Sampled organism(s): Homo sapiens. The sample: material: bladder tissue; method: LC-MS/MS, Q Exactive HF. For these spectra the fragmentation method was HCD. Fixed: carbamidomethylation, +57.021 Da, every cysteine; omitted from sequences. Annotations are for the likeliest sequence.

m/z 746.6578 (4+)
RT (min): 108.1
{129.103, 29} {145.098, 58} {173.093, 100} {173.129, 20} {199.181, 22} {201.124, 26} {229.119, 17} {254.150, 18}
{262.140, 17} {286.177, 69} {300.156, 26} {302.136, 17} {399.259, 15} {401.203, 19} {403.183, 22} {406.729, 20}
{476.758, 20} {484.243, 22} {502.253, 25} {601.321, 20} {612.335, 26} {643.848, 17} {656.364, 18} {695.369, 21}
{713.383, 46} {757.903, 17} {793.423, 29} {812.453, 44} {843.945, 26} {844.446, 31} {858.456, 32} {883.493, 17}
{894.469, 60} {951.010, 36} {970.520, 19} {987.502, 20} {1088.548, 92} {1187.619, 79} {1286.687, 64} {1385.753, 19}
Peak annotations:
262.140 y2
858.456 y7
987.502 y8
1088.548 y9
1187.619 y10
1286.687 y11
643.848 y11²⁺
1385.753 y12
757.903 y13²⁺
793.423 y14²⁺
843.945 y15²⁺
894.469 y16²⁺
951.010 y17²⁺
173.093 b2
286.177 b3
399.259 b4
656.364 b7
713.383 b8
812.453 b9
883.493 b10
970.520 b11
695.369 b8-H2O
145.098 a2
173.129 internal SL-CO
201.124 internal SL
229.119 internal LD
300.156 internal LDA
302.136 internal TAE
401.203 internal TAEV
403.183 internal TTAE
484.243 internal PKEE
612.335 internal PKEEK
844.446 y15²⁺+i
What it could be:
- TALLDAAGVASLLTTAEVVVTEIPKEEKD (99%)
Mods: none | Chemical formula: C131H223N31O47 | Monoisotopic mass: 2982.6013 Da | Error: +0.3 ppm | Explained intensity: 88% | Source protein: 60 kDa heat shock protein, mitochondrial (HSPD1, P10809) | Observed mass: 2982.602 Da | Order not fixed by the main ion series: T1-A2, D5-A7, I23-E27, K28-D29